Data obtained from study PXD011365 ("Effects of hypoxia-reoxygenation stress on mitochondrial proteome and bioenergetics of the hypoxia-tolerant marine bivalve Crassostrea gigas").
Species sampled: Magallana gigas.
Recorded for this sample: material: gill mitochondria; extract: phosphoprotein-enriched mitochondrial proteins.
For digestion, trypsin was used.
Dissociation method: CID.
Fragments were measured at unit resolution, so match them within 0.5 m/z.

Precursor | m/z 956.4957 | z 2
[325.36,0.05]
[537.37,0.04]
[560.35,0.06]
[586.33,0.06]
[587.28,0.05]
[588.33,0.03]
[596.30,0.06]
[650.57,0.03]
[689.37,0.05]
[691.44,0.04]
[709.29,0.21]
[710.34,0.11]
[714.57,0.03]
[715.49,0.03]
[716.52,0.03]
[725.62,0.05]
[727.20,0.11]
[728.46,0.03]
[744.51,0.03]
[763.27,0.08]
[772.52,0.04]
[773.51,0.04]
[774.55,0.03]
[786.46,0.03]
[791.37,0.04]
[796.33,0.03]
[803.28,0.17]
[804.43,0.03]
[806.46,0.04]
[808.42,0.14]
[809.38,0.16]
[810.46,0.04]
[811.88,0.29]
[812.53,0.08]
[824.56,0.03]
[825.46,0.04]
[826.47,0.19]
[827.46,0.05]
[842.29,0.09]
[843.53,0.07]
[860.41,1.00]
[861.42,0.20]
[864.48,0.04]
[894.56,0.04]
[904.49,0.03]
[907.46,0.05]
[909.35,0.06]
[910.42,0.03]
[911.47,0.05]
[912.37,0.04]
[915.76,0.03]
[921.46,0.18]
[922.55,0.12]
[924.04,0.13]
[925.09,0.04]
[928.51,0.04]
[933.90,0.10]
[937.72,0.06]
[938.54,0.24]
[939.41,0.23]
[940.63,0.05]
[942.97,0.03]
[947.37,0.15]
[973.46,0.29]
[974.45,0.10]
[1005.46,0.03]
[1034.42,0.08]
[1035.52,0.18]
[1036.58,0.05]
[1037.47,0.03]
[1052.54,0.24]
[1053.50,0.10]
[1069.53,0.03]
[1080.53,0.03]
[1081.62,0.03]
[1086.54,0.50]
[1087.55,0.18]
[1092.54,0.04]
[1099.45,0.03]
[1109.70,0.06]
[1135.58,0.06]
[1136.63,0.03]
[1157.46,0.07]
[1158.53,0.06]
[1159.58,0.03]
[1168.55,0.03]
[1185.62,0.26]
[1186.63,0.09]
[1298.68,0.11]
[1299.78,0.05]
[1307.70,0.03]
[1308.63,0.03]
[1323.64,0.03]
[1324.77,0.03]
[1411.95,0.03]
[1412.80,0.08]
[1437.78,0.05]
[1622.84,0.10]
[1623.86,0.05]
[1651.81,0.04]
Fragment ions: 560.35 [y5], 689.37 [y6 +E], 803.28 [y7 +N], 860.41 [y8 +G], 973.46 [y9 +L], 1086.54 [y10 +L], 1185.62 [y11 +V], 1298.68 [y12 +L], 1412.80 [y13 +N], 1622.84 [y15 +PL], 811.88 [y15++], 727.20 [b6], 826.47 [b7 +V], 1052.54 [b9 +LL], 1109.70 [b10 +G], 1651.81 [b15], 842.29 [y8-H2O], 1069.53 [y10-NH3], 1168.55 [y11-NH3], 596.30 [b5-H2O], 709.29 [b6-H2O], 808.42 [b7-H2O], 809.38 [b7-NH3], 921.46 [b8-H2O], 1035.52 [b9-NH3], 1092.54 [b10-NH3], 911.47 [a8], 947.37 [precursor-H2O++], 804.43 [y7 iso1], 810.46 [b7-NH3 iso1], 827.46 [b7 iso1], 861.42 [y8 iso1], 922.55 [b8-H2O iso1], 974.45 [y9 iso1], 1036.58 [b9-NH3 iso1], 1053.50 [b9 iso1], 1087.55 [y10 iso1], 1186.63 [y11 iso1], 1299.78 [y12 iso1]
Call: EC(cam)PLNLVLLGNEDLANK (secure, 99%)
Mods: carbamidomethylation on C2; Molecular formula: C82H138N22O28S; Backbone bonds with an ion: 11 of 16; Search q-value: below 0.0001; Measured neutral mass: 1910.977 Da; Order taken from the database: E1-C2, P3-L4, D13-A15, N16-K17